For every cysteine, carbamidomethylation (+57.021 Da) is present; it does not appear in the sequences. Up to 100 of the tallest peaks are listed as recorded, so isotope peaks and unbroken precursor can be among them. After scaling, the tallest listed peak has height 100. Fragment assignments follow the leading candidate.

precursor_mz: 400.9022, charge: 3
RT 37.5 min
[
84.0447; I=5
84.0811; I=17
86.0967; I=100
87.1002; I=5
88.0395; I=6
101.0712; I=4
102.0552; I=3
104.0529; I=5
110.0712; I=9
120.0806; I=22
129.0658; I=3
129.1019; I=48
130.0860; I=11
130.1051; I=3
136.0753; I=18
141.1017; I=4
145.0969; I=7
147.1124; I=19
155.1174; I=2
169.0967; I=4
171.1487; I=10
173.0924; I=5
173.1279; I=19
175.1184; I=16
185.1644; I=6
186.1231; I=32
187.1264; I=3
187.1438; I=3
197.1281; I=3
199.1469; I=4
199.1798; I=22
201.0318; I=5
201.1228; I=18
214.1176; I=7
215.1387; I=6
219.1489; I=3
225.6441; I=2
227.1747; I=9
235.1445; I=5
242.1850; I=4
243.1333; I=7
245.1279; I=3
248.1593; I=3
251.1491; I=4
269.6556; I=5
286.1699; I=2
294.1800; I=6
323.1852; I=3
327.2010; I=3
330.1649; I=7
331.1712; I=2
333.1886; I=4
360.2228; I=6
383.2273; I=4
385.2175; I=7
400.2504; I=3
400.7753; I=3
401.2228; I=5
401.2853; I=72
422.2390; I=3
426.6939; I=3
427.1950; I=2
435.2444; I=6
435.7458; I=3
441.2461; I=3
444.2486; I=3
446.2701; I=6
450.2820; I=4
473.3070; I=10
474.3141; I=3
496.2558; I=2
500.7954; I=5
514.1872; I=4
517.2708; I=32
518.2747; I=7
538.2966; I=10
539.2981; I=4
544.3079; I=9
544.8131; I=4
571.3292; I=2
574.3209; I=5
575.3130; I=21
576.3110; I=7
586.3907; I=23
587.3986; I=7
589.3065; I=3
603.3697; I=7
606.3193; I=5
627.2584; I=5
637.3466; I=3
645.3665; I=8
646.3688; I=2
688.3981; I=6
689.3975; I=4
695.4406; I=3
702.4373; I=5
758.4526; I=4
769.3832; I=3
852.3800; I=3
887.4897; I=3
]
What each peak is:
84.0447 → immonium E-H2O
84.0811 → immonium K-NH3
86.0967 → immonium L/I
87.1002 → immonium L/I iso1
102.0552 → immonium E
173.1279 → a2
175.1184 → y1
201.1228 → b2
323.1852 → y6++
330.1649 → internal-SIE
331.1712 → internal-SIE iso1
333.1886 → y3
435.2444 → y8-H2O++
435.7458 → y8-H2O++ iso1
444.2486 → y8++
500.7954 → y9++
517.2708 → y5
518.2747 → y5 iso1
544.3079 → y10++
544.8131 → y10++ iso1
645.3665 → y6
646.3688 → y6 iso1
758.4526 → y7
887.4897 → y8
Interpretation: LSIEIKPSTGR (99%)
Modified residues: none
Bonds covered: 8 of 10
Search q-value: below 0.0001
Probable second peptide in the scan: NVILGGVK/2 at m/z 400.26, with y1 147.1124, b2 214.1176, b3 327.2010, y4 360.2228, y5 473.3070, y6 586.3907

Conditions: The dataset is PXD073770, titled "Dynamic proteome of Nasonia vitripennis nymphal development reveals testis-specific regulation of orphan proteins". Organism: Nasonia vitripennis. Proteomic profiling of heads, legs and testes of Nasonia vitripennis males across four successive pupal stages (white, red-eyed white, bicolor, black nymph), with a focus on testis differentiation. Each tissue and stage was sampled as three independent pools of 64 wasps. The digest was prepared with trypsin. What were the spectra measured on? Q Exactive HF.